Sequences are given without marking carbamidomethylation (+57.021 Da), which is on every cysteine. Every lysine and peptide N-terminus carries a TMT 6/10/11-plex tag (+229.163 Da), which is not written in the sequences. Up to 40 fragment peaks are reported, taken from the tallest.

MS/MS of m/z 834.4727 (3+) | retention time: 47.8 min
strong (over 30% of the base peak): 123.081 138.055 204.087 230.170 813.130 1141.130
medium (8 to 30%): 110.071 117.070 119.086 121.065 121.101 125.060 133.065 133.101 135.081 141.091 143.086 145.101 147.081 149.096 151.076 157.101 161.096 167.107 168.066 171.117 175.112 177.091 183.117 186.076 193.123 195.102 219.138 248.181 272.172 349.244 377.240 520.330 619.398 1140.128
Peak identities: 520.330 is y3, 619.398 is y4, 377.240 is b1, 349.244 is a1, 813.130 is parent-CH4SO+++, 230.170 is whole tag
Peptide matches:
1) FIM[Oxidation]ESGAKGCEVVVSGK - 0.60

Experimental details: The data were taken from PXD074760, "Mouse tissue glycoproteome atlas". Sample: Mus musculus. Experimental condition: strain: C57BL/6N; material: small intestine; extract: glycopeptide enriched (ZIC-HILIC); sex: 5 male and 5 female mice plus pooled reference in one TMT set. Cleaved with trypsin. The measurements used Orbitrap Exploris 240 as the mass spectrometer and HCD for fragmentation.